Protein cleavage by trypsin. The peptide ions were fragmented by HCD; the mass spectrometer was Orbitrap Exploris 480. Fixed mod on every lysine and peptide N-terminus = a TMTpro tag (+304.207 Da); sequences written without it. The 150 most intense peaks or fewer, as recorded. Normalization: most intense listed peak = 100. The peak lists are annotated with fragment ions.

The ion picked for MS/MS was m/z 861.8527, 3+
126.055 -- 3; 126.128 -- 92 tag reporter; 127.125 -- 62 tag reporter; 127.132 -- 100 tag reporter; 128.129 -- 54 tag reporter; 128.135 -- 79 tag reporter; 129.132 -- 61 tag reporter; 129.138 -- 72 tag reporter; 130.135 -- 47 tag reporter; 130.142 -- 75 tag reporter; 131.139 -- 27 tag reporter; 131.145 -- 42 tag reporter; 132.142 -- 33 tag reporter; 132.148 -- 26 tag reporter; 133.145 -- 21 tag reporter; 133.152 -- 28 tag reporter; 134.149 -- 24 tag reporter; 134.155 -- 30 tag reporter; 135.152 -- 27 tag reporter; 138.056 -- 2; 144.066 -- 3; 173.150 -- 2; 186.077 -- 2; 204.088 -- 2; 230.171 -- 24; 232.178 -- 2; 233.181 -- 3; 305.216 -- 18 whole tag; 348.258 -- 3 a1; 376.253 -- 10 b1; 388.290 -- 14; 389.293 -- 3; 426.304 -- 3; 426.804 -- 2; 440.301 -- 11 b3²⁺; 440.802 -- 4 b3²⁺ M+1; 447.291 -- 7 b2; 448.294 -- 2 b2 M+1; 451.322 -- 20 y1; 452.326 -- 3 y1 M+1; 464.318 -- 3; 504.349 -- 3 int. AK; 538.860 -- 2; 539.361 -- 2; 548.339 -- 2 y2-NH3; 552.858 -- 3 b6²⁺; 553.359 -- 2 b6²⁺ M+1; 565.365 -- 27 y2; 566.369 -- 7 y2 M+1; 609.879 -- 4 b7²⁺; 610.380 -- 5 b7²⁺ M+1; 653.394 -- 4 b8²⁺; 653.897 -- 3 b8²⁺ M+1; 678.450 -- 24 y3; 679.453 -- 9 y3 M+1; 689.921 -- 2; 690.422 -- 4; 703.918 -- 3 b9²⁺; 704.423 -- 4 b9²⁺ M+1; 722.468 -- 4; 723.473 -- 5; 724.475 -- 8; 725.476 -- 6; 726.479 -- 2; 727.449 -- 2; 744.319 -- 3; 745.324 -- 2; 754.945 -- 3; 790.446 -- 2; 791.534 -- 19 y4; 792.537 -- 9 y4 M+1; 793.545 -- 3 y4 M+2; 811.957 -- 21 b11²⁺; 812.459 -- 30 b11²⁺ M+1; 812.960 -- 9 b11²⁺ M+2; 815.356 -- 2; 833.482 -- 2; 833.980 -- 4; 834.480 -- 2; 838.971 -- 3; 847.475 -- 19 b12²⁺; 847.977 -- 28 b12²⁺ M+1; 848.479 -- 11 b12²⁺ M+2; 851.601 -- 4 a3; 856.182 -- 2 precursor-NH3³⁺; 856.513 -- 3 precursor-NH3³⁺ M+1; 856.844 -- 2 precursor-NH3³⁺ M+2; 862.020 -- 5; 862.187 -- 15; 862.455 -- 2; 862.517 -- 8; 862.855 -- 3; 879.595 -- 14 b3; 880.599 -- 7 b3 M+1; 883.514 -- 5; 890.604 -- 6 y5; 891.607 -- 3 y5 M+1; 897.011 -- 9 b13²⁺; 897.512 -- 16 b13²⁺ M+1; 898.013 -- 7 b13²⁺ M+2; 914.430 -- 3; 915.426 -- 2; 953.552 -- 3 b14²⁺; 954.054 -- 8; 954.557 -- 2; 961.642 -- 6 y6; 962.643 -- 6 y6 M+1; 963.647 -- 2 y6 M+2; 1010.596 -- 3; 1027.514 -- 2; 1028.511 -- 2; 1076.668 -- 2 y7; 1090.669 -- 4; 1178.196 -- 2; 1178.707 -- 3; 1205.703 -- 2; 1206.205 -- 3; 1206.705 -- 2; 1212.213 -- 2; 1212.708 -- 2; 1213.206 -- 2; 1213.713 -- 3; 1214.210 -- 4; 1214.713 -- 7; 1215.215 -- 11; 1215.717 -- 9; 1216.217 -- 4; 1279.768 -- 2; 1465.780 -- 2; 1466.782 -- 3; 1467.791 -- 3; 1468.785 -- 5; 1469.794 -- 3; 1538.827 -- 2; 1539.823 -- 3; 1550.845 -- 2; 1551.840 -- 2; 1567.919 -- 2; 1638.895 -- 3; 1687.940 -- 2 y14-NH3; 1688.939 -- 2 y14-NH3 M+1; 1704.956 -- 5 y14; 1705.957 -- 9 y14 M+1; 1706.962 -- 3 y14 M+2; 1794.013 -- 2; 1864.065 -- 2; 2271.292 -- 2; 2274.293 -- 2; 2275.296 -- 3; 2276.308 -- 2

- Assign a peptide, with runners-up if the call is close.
  - AAKPGANSTTDAVLLNK (99%)

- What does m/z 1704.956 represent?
  Ion: y14. m/z: 1704.956. Corresponds to the last 14 residues (PGANSTTDAVLLNK), charge 1+.

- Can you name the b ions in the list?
  b1, b2, b3, b6, b7, b8, b9, b11, b12, b13 and b14.